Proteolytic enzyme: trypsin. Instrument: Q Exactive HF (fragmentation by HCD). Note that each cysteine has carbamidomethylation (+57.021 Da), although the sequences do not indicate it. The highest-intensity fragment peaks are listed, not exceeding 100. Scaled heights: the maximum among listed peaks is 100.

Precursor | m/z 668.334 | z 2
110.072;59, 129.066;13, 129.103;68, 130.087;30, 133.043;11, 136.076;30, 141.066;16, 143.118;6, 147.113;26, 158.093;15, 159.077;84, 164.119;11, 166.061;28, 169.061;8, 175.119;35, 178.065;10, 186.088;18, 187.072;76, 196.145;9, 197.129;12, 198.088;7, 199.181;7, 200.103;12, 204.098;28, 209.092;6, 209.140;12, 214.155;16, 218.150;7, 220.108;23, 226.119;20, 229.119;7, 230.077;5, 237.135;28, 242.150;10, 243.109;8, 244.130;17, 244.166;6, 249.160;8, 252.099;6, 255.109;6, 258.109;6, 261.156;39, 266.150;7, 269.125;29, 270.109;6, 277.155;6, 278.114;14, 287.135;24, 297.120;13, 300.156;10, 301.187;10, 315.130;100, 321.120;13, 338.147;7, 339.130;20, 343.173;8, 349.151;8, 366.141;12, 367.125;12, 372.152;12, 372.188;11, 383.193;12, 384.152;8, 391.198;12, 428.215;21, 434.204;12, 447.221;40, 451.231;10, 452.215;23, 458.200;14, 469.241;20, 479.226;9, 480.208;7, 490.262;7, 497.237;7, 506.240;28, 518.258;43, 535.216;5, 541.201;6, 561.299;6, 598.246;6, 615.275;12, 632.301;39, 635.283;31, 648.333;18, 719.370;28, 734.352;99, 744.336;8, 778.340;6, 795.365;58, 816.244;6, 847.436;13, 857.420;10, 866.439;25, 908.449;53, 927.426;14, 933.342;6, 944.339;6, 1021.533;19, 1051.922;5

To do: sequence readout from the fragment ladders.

Since the precursor at m/z 668.334 has charge 2+, its neutral mass is 1334.653 Da.

y series from the C-terminal end, starting value H2O + H+ (19.018):
y1 147.113: +128.095 = K
y2 261.156: +114.043 = N
y 447.221: +186.065 = a mass that would fit W, or A + D, or E + G
y 518.258: +71.037 = A
y 632.301: +114.043 = N
y 795.365: +163.064 = Y
y 908.449: +113.084 = L/I
y 1021.533: +113.084 = L/I
From the last y ion to the whole peptide (MH+): 314.13 = a mass that would fit Q + W

b series read N-terminus first; origin at a proton (1.007):
b 187.072: +186.065 = a mass that would fit W, or A + D, or E + G
b 315.130: +128.058 = Q
b 428.215: +113.085 = L/I

These singly charged ions give only part of the sequence: {186.065}QLLYNA{186.065}NK. Each L may be isoleucine.

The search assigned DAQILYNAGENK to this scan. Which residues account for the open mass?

186.065 Da is DA, whose residues add up to 186.064.
186.065 Da is GE, whose residues add up to 186.064.
Its calculated mass is 1334.647 Da, and the precursor gives 1334.653.

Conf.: 0.99
Fragment matches: b3 at 315.130 | a2 at 159.077 | b2 at 187.072 | y1-H2O at 129.103 | y7 at 795.365 | y8 at 908.449 | y5 at 518.258 | y4 at 447.221 | y2 at 261.156 | y6 at 632.301 | y1-NH3 at 130.087 | imm(Y) at 136.076 | y1 at 147.113 | a3 at 287.135 | b4 at 428.215 | y9 at 1021.533 | y2-NH3 at 244.130 | b3-H2O at 297.120 | y6-NH3 at 615.275 | int NAGE at 372.152 | int LYN at 391.198 | y3-H2O at 372.188 | int NAG at 243.109 | b2-H2O at 169.061 | int YNA at 349.151 | int AGE at 258.109 | y7-NH3 at 778.340
Further peaks fit a co-eluting peptide: DNNQFASASLDR (2+), giving y1 at 175.119 | b2 at 230.077 | y4 at 490.262 | y5 at 561.299 | y6 at 648.333 | y7 at 719.370 | y8 at 866.439